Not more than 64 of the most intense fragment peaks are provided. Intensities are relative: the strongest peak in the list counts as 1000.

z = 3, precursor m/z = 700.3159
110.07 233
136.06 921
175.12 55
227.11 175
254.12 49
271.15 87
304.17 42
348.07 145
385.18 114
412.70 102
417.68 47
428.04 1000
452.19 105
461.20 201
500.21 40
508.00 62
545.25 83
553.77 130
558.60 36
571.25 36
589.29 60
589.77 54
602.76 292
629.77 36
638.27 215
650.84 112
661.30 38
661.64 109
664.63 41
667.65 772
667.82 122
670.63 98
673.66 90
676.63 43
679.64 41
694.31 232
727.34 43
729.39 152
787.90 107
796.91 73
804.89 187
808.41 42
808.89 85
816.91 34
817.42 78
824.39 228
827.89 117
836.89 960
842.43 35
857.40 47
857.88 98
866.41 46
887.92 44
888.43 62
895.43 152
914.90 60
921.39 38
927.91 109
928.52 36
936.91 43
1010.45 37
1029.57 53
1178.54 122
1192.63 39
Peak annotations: y2 227.11 | y4 385.18 | y5 500.21 | y6 571.25 | y8 727.34 | y9 824.39 | y9^2+ 412.70 | y10 895.43 | y11 1010.45 | y13 1178.54 | y13^2+ 589.77 | y18^2+ 914.90 | b2 271.15 | b6^2+ 417.68 | b7 921.39 | b7^2+ 461.20 | b9^2+ 545.25 | b10^2+ 602.76 | b11^2+ 638.27 | b16^2+ 857.88 | b18^2+ 936.91 | b2-17 254.12 | b5-98^2+ 304.17 | b7-18^2+ 452.19 | b10-98^2+ 553.77 | b11-98^2+ 589.29 | b11-17^2+ 629.77 | b16-98^2+ 808.89 | b18-98^2+ 887.92 | b18-18^2+ 927.91 | p-98^3+ 667.65 | p-18^3+ 694.31 | imm(H) 110.07 | b18-98^2+ 13C 888.43
Peptide call: NRPRT(ph)ESPADAPGVADGTHA - 0.85; else NRPRTES(ph)PADAPGVADGTHA - 0.15
Localization is not certain.
Modified residues: phosphorylation on T5
Monoisotopic mass: 2097.9229 Da
Precursor error: +1.4 ppm
Explained intensity: 46%
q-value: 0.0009
Organism: Pseudomonas aeruginosa
Neutral mass: 2097.926 Da

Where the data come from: Species: Pseudomonas aeruginosa PAO1. Sample conditions: strain: PAO1; genotype: overexpression of pfkA-pfkB-pfpC (KKP) from pHERD20T; treatment: L-arabinose induction; medium: LB with ampicillin. The proteins were cleaved with trypsin. The mass spectrometer used was Q Exactive HF, with HCD as the fragmentation method.